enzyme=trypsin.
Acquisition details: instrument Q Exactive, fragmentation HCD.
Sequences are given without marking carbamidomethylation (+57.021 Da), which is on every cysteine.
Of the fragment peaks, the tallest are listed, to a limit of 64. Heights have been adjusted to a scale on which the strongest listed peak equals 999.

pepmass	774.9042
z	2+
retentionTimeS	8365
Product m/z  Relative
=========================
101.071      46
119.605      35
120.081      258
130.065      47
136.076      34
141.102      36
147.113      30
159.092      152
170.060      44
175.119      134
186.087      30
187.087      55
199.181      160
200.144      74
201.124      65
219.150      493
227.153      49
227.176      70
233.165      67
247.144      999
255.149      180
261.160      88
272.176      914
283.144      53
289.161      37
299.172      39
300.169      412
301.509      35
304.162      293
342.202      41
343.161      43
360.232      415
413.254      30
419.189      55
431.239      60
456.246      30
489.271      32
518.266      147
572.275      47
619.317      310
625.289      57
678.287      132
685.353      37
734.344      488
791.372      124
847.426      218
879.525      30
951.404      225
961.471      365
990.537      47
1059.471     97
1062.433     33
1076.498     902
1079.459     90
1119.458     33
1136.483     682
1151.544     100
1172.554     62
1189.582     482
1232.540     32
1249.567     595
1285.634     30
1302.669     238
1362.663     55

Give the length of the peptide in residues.
The peptide has 14 residues.

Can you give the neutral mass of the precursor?
1547.794 Da, calculated as (m/z − 1.00728) × 2.

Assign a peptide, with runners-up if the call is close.
1. VFLIDNLDTSAANR (0.99)

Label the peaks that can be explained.
| m/z | ion |
|---|---|
| 120.081 | imm F |
| 175.119 | y(1) |
| 186.087 | int. AN |
| 199.181 | int. LI-CO |
| 219.150 | a(2) |
| 227.176 | int. LI |
| 233.165 | int. FL-CO |
| 247.144 | b(2) |
| 261.160 | int. FL |
| 289.161 | y(2) |
| 342.202 | int. LID |
| 343.161 | int. IDN |
| 360.232 | b(3) |
| 431.239 | y(4) |
| 456.246 | int. LIDN |
| 489.271 | int. FLID |
| 518.266 | y(5) |
| 619.317 | y(6) |
| 685.353 | b(6)-NH3 |
| 734.344 | y(7) |
| 847.426 | y(8) |
| 961.471 | y(9) |
| 1059.471 | y(10)-NH3 |
| 1076.498 | y(10) |
| 1172.554 | y(11)-NH3 |
| 1189.582 | y(11) |
| 1285.634 | y(12)-NH3 |
| 1302.669 | y(12) |
Likely co-fragmented peptide: WIIGQCLCVDER (2+, m/z 774.87): b(2) 300.169, y(2) 304.162, b(3) 413.254, y(3) 419.189, y(5) 678.287, y(6) 791.372, y(7) 951.404, y(8) 1079.459, y(9) 1136.483, y(10) 1249.567